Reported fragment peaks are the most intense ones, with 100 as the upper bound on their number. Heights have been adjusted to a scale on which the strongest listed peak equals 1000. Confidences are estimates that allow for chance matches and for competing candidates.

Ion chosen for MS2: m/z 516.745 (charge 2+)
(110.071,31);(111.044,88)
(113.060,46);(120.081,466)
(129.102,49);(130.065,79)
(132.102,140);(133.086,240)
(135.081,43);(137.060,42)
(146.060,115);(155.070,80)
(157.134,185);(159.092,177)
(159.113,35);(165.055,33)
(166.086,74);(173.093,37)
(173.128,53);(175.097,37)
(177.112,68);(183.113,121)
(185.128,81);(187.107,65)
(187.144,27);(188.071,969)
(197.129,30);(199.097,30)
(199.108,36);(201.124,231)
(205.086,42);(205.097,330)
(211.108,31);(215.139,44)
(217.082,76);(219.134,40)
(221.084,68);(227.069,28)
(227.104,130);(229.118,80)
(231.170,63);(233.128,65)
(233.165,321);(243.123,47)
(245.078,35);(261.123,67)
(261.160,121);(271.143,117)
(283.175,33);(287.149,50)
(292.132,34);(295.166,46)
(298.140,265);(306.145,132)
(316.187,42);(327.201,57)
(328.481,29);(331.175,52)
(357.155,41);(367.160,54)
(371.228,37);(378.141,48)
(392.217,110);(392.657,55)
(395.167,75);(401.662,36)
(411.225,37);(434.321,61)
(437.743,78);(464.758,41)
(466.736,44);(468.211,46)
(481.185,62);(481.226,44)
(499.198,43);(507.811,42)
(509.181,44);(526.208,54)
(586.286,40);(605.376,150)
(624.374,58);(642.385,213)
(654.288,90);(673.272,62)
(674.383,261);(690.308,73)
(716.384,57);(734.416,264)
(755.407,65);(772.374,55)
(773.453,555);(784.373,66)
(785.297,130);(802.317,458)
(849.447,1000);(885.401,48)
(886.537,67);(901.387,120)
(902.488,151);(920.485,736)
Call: QEHMFEVL
Probability correct: 0.90
Chemical formula: C46H69N11O14S
Theoretical neutral mass: 1031.4746 Da
Intensity explained: 15%
Cleavages seen: 5 of 7
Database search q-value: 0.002
From protein: Protein polybromo-1 (PBRM1, Q86U86)
Residues: 841-848
Neutral mass: 1031.475 Da
Order taken from the database: Q1-H3
Identified fragments:
y1 132.102
y2 231.170
b3 395.167
b4 526.208
b5 673.272
b6 802.317
b6++ 401.662
b7 901.387
b3-NH3 378.141
b4-NH3 509.181
b6-NH3 785.297
b6-H2O++ 392.657
imm H 110.071
imm F 120.081

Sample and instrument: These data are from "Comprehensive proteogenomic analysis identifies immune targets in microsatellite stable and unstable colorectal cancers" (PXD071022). Species of origin: Homo sapiens. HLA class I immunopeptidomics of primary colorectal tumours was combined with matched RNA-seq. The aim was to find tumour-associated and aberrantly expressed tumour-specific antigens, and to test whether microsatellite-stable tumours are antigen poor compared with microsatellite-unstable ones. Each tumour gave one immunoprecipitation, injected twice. The sample: material: primary tumor tissue (large intestine); clinical group: colorectal adenocarcinoma; extract: HLA class I peptides (W6/32 immunoprecipitation). Digestion: none; peptides measured without protease treatment. Source instrument: Orbitrap Ascend.